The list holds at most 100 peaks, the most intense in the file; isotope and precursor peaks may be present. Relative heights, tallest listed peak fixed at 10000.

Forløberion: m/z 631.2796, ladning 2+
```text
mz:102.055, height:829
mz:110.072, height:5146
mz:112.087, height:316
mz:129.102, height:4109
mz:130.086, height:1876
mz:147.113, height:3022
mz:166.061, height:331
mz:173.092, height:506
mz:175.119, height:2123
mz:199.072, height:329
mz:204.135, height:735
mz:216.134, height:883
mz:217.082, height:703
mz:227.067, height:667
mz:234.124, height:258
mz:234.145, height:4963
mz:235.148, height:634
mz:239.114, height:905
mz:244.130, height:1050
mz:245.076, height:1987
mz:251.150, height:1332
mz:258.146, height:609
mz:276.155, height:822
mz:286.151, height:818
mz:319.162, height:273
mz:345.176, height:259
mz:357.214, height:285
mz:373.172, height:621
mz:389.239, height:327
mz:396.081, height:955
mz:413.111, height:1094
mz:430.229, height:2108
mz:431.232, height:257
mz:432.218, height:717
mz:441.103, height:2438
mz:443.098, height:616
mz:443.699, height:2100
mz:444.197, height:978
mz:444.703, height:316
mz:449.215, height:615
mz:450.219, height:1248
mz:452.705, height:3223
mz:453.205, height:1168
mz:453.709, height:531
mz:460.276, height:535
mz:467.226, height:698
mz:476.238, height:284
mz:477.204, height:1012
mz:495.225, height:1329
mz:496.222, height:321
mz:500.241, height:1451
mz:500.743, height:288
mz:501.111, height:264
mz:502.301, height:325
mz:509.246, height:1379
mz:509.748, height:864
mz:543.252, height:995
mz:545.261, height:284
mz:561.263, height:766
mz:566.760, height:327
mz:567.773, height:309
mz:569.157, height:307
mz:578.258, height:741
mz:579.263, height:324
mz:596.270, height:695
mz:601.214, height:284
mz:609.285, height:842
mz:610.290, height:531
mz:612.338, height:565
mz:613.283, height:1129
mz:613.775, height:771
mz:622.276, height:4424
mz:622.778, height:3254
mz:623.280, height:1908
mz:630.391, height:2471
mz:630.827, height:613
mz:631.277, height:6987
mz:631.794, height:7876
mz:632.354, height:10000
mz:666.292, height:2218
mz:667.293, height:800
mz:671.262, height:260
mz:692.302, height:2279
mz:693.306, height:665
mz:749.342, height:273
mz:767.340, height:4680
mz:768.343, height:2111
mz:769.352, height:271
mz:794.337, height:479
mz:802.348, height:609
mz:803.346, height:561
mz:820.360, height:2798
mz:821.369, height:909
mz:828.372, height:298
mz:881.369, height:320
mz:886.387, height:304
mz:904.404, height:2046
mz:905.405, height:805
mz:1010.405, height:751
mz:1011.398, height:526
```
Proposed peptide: EDIHTSESESK
How sure: 0.99
Mass error: -1.9 ppm | Precursor neutral mass: 1260.545 Da
Fragment matches: 631.277 prec++, 110.072 imm H, 234.145 y2+, 767.340 y7+, 622.276 prec-H2O++, 129.102 y1-H2O+, 622.778 prec-H2O++ isotope, 452.705 y8++, 147.113 y1+, 666.292 y6+, 768.343 y7+ isotope, 443.699 y8-H2O++, 904.404 y8+, 245.076 b2+, 623.280 prec-H2O++ 2nd isotope, 130.086 y1-NH3+, 500.241 y9-H2O++, 509.246 y9++, 251.150 IH internal, 495.225 b4+, 450.219 y4+, 453.205 y8++ isotope, 477.204 b4-H2O+, 444.197 y8-H2O++ isotope, 239.114 HT internal, 216.134 y2-H2O+, 509.748 y9++ isotope, 102.055 a1+, 905.405 y8+ isotope, 667.293 y6+ isotope, 1010.405 b9-H2O+, 578.258 b5-H2O+, 217.082 a2+, 467.226 a4+, 596.270 b5+, 227.067 b2-H2O+, 235.148 y2+ isotope, 453.709 y8++ 2nd isotope, 794.337 b7-H2O+, 566.760 y10++, 579.263 b5-H2O+ isotope, 881.369 b8-H2O+, 444.703 y8-H2O++ 2nd isotope, 886.387 y8-H2O+, 500.743 y9-H2O++ isotope, 749.342 y7-H2O+, 769.352 y7+ 2nd isotope, 345.176 y3-H2O+

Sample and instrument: The analysed material came from Homo sapiens. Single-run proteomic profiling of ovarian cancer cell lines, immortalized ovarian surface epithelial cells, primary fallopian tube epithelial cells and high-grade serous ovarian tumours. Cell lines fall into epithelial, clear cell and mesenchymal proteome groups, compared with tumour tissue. Experimental condition: material: cell line; strain: DOV13. Proteolysis: trypsin. Note that fragmentation was by HCD.